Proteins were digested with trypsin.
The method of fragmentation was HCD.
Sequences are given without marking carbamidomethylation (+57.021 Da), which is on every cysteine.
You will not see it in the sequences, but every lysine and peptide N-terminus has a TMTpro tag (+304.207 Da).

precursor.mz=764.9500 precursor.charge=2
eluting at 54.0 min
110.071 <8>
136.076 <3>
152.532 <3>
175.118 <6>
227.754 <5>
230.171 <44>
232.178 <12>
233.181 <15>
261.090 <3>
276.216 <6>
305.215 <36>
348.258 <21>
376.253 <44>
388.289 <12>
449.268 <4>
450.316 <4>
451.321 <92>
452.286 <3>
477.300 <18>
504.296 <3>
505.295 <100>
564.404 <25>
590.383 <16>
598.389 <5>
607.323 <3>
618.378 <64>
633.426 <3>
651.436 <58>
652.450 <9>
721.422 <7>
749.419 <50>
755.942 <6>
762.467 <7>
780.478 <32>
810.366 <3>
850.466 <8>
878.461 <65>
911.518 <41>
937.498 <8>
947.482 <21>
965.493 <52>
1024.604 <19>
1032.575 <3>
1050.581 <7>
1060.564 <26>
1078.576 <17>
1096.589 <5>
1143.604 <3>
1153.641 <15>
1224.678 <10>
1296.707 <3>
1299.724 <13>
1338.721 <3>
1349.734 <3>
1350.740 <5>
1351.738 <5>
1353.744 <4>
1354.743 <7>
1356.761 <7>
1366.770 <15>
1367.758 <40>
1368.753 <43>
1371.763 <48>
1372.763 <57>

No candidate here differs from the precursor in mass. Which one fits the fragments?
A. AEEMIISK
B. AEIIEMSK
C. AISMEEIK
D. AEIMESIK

D; AEIMESIK.

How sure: high
Peak labels: int. ME at 261.090, cleaved tag at 305.215, a1+ at 348.258, b1+ at 376.253, y1+ at 451.321, a2+ at 477.300, y6-NH3++ at 504.296, b2+ at 505.295, y2+ at 564.404, a3+ at 590.383, b3+ at 618.378, y3-H2O+ at 633.426, y3+ at 651.436, a4+ at 721.422, b4+ at 749.419, p-H2O++ at 755.942, y4-H2O+ at 762.467, y4+ at 780.478, a5+ at 850.466, b5+ at 878.461, y5+ at 911.518, a6+ at 937.498, b6-H2O+ at 947.482, b6+ at 965.493, y6+ at 1024.604, a7+ at 1050.581, b7-H2O+ at 1060.564, b7+ at 1078.576, y7+ at 1153.641